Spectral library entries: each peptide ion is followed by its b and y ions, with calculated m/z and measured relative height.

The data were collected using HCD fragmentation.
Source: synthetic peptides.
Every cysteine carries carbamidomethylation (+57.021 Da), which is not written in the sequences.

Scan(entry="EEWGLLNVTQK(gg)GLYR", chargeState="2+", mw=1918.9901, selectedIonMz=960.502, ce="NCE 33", msms=[
    (175.119, 20, "y1"),
    (259.092, 12, "b2"),
    (338.182, 7, "y2"),
    (445.172, 5, "b3"),
    (451.266, 5, "y3"),
    (502.193, 26, "b4"),
    (508.288, 30, "y4"),
    (615.277, 16, "b5"),
    (653.367, 4, "y10²⁺"),
    (728.361, 5, "b6"),
    (750.426, 21, "y5"),
    (831.460, 8, "y13²⁺"),
    (878.484, 21, "y6"),
    (941.473, 3, "b8"),
    (979.532, 93, "y7"),
    (1078.600, 45, "y8"),
    (1192.643, 100, "y9"),
    (1305.727, 81, "y10"),
    (1418.811, 9, "y11"),
    (1475.833, 34, "y12"),
    (1661.912, 4, "y13")
])

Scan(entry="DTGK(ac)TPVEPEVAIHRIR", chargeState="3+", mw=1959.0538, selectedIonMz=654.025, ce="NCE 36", msms=[
    (175.119, 7, "y1"),
    (217.082, 7, "b2"),
    (288.203, 2, "y2"),
    (371.193, 2, "b7²⁺"),
    (432.780, 6, "y7²⁺"),
    (444.209, 4, "b4"),
    (545.828, 50, "y9²⁺"),
    (581.363, 2, "y4"),
    (610.349, 15, "y10²⁺"),
    (659.883, 12, "y11²⁺"),
    (694.447, 1, "y5"),
    (708.410, 100, "y12²⁺"),
    (758.933, 37, "y13²⁺"),
    (765.484, 3, "y6"),
    (864.553, 3, "y7"),
    (872.497, 12, "y15²⁺"),
    (1090.648, 12, "y9"),
    (1219.691, 3, "y10")
])

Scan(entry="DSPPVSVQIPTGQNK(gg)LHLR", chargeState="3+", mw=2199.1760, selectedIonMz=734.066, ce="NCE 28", msms=[
    (175.119, 9, "y1"),
    (203.066, 5, "b2"),
    (288.203, 14, "y2"),
    (300.119, 5, "b3"),
    (397.172, 5, "b4"),
    (425.262, 18, "y3"),
    (447.767, 5, "y6²⁺"),
    (538.346, 14, "y4"),
    (540.307, 9, "y8²⁺"),
    (639.357, 77, "y10²⁺"),
    (695.899, 14, "y11²⁺"),
    (759.929, 14, "y12²⁺"),
    (809.463, 14, "y13²⁺"),
    (852.979, 41, "y14²⁺"),
    (894.527, 14, "y6"),
    (902.513, 14, "y15²⁺"),
    (951.039, 100, "y16²⁺"),
    (999.566, 36, "y17²⁺"),
    (1079.607, 9, "y8"),
    (1180.655, 9, "y9"),
    (1277.707, 77, "y10"),
    (1390.791, 9, "y11")
])

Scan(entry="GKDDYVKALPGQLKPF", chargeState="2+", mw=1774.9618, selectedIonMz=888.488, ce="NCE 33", msms=[
    (166.086, 1, "y1"),
    (186.124, 11, "b2"),
    (263.139, 100, "y2"),
    (301.151, 10, "b3"),
    (391.234, 18, "y3"),
    (416.178, 13, "b4"),
    (504.318, 1, "y4"),
    (544.293, 1, "b10²⁺"),
    (579.241, 13, "b5"),
    (636.833, 15, "b12²⁺"),
    (678.309, 23, "b6"),
    (693.375, 6, "b13²⁺"),
    (757.422, 4, "b14²⁺"),
    (786.451, 16, "y7"),
    (805.949, 3, "b15²⁺"),
    (806.404, 10, "b7"),
    (877.441, 19, "b8"),
    (899.535, 4, "y8"),
    (970.572, 5, "y9"),
    (990.525, 49, "b9"),
    (1087.578, 3, "b10"),
    (1098.667, 10, "y10"),
    (1144.600, 3, "b11"),
    (1197.735, 3, "y11"),
    (1272.658, 14, "b12"),
    (1360.799, 1, "y12"),
    (1385.742, 13, "b13"),
    (1513.837, 6, "b14")
])

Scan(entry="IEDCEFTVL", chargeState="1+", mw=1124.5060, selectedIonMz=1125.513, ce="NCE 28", msms=[
    (231.170, 9, "y2"),
    (243.134, 33, "b2"),
    (332.218, 4, "y3"),
    (358.161, 53, "b3"),
    (479.286, 5, "y4"),
    (518.192, 51, "b4"),
    (647.234, 100, "b5"),
    (794.303, 65, "b6"),
    (895.350, 45, "b7"),
    (994.419, 28, "b8")
])

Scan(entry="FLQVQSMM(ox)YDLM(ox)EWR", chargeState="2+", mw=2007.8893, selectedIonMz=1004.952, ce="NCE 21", msms=[
    (175.119, 31, "y1"),
    (261.160, 14, "b2"),
    (361.198, 29, "y2"),
    (389.218, 100, "b3"),
    (488.287, 64, "b4"),
    (490.241, 31, "y3"),
    (616.345, 56, "b5"),
    (637.276, 33, "y4"),
    (703.377, 25, "b6"),
    (750.360, 21, "y5"),
    (761.312, 11, "y11²⁺"),
    (810.846, 18, "y12²⁺"),
    (834.418, 21, "b7"),
    (865.387, 44, "y6"),
    (874.876, 76, "y13²⁺"),
    (931.418, 7, "y14²⁺"),
    (981.453, 27, "b8"),
    (1028.451, 54, "y7"),
    (1144.517, 13, "b9"),
    (1175.486, 43, "y8"),
    (1259.543, 10, "b10"),
    (1306.526, 29, "y9"),
    (1372.628, 11, "b11"),
    (1393.558, 77, "y10"),
    (1519.663, 9, "b12"),
    (1521.617, 40, "y11"),
    (1620.686, 20, "y12"),
    (1648.706, 3, "b13")
])

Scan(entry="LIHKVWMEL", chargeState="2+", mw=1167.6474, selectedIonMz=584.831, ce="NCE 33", msms=[
    (132.102, 51, "y1"),
    (227.175, 23, "b2"),
    (261.145, 18, "y2"),
    (364.234, 61, "b3"),
    (389.242, 6, "b6²⁺"),
    (454.762, 20, "b7²⁺"),
    (471.747, 100, "y7²⁺"),
    (492.329, 23, "b4"),
    (519.284, 23, "b8²⁺"),
    (528.289, 25, "y8²⁺"),
    (578.264, 6, "y4"),
    (591.398, 48, "b5"),
    (677.333, 4, "y5"),
    (777.477, 30, "b6"),
    (805.428, 39, "y6"),
    (908.518, 32, "b7"),
    (942.487, 80, "y7"),
    (1037.560, 14, "b8"),
    (1055.571, 8, "y8")
])

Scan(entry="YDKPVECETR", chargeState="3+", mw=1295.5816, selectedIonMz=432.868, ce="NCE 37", msms=[
    (175.119, 64, "y1"),
    (276.167, 44, "y2"),
    (405.209, 32, "y3"),
    (407.193, 3, "b3"),
    (445.705, 15, "y7²⁺"),
    (509.753, 2, "y8²⁺"),
    (565.240, 71, "y4"),
    (694.282, 63, "y5"),
    (793.351, 36, "y6"),
    (890.404, 100, "y7"),
    (892.387, 7, "b7")
])

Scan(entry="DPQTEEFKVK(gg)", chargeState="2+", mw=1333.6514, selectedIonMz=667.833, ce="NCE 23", msms=[
    (213.087, 12, "b2"),
    (261.156, 53, "y1"),
    (341.146, 23, "b3"),
    (360.224, 30, "y2"),
    (442.193, 37, "b4"),
    (488.319, 30, "y3"),
    (561.793, 31, "y8²⁺"),
    (571.236, 20, "b5"),
    (610.320, 100, "y9²⁺"),
    (635.388, 42, "y4"),
    (700.278, 28, "b6"),
    (764.430, 46, "y5"),
    (847.347, 20, "b7"),
    (893.473, 56, "y6"),
    (975.442, 12, "b8"),
    (994.520, 71, "y7"),
    (1074.510, 37, "b9"),
    (1122.579, 13, "y8")
])

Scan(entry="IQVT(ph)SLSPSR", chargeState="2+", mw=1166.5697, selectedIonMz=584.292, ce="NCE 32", msms=[
    (175.119, 7, "y1"),
    (242.150, 100, "b2"),
    (262.151, 1, "y2"),
    (341.218, 13, "b3"),
    (359.204, 35, "y3"),
    (446.236, 60, "y4"),
    (463.721, 2, "y8²⁺"),
    (527.750, 6, "y9²⁺"),
    (559.320, 32, "y5"),
    (609.264, 1, "b5"),
    (646.352, 38, "y6"),
    (809.380, 2, "b7"),
    (827.366, 7, "y7"),
    (926.434, 16, "y8")
])

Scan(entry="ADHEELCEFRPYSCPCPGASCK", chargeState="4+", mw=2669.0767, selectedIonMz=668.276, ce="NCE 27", msms=[
    (147.113, 2, "y1"),
    (307.143, 2, "y2"),
    (310.147, 21, "y6²⁺"),
    (324.130, 3, "b3"),
    (394.175, 4, "y3"),
    (428.169, 2, "b7²⁺"),
    (438.689, 15, "y8²⁺"),
    (453.173, 3, "b4"),
    (465.213, 3, "y4"),
    (518.704, 1, "y9²⁺"),
    (522.234, 9, "y5"),
    (545.568, 2, "b13³⁺"),
    (562.911, 2, "y14³⁺"),
    (582.215, 5, "b5"),
    (619.287, 100, "y6"),
    (644.275, 7, "b10²⁺"),
    (692.801, 1, "b11²⁺"),
    (695.299, 5, "b6"),
    (774.333, 9, "b12²⁺"),
    (779.317, 4, "y7"),
    (817.849, 17, "b13²⁺"),
    (843.863, 3, "y14²⁺"),
    (855.330, 4, "b7"),
    (876.370, 11, "y8"),
    (897.864, 51, "b14²⁺"),
    (984.373, 2, "b8"),
    (1026.406, 5, "b16²⁺"),
    (1287.542, 2, "b10")
])

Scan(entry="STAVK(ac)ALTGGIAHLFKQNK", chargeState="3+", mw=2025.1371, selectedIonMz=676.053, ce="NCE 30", msms=[
    (147.113, 16, "y1"),
    (189.087, 14, "b2"),
    (260.124, 31, "b3"),
    (261.156, 11, "y2"),
    (359.193, 13, "b4"),
    (389.214, 8, "y3"),
    (493.283, 11, "y8²⁺"),
    (517.309, 8, "y4"),
    (529.298, 6, "b5"),
    (578.335, 3, "y10²⁺"),
    (600.335, 3, "b6"),
    (606.846, 12, "y11²⁺"),
    (657.370, 41, "y12²⁺"),
    (664.378, 22, "y5"),
    (713.912, 53, "y13²⁺"),
    (749.430, 100, "y14²⁺"),
    (777.462, 8, "y6"),
    (834.483, 86, "y15²⁺"),
    (884.017, 22, "y16²⁺"),
    (914.521, 12, "y7"),
    (919.536, 21, "y17²⁺"),
    (985.558, 8, "y8"),
    (1212.685, 6, "y11"),
    (1313.732, 7, "y12")
])

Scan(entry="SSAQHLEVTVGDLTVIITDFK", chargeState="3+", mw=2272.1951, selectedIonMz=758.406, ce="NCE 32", msms=[
    (147.113, 25, "y1"),
    (294.181, 48, "y2"),
    (409.208, 26, "y3"),
    (477.238, 21, "b9²⁺"),
    (510.256, 57, "y4"),
    (511.226, 21, "b5"),
    (612.796, 12, "b12²⁺"),
    (623.340, 57, "y5"),
    (624.310, 57, "b6"),
    (719.862, 21, "b14²⁺"),
    (736.424, 100, "y6"),
    (753.353, 51, "b7"),
    (835.492, 68, "y7"),
    (852.421, 69, "b8"),
    (936.540, 80, "y8"),
    (953.469, 44, "b9"),
    (1049.624, 8, "y9"),
    (1052.537, 17, "b10"),
    (1109.559, 14, "b11"),
    (1164.651, 13, "y10"),
    (1221.672, 35, "y11"),
    (1224.585, 55, "b12")
])

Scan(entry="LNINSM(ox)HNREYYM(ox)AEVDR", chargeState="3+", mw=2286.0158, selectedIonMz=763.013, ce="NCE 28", msms=[
    (175.119, 33, "y1"),
    (228.134, 100, "b2"),
    (341.218, 8, "b3"),
    (389.214, 8, "y3"),
    (589.294, 12, "y5"),
    (613.291, 8, "b10²⁺"),
    (674.304, 8, "y10²⁺"),
    (694.822, 12, "b11²⁺"),
    (731.325, 29, "y11²⁺"),
    (736.329, 42, "y6"),
    (799.854, 25, "y12²⁺"),
    (826.388, 8, "b7"),
    (873.372, 12, "y13²⁺"),
    (885.390, 29, "b14²⁺"),
    (899.393, 12, "y7"),
    (916.888, 29, "y14²⁺"),
    (940.431, 4, "b8"),
    (949.912, 8, "b15²⁺"),
    (973.910, 75, "y15²⁺"),
    (1030.452, 50, "y16²⁺"),
    (1056.959, 8, "b17²⁺"),
    (1087.473, 17, "y17²⁺"),
    (1191.499, 4, "y9")
])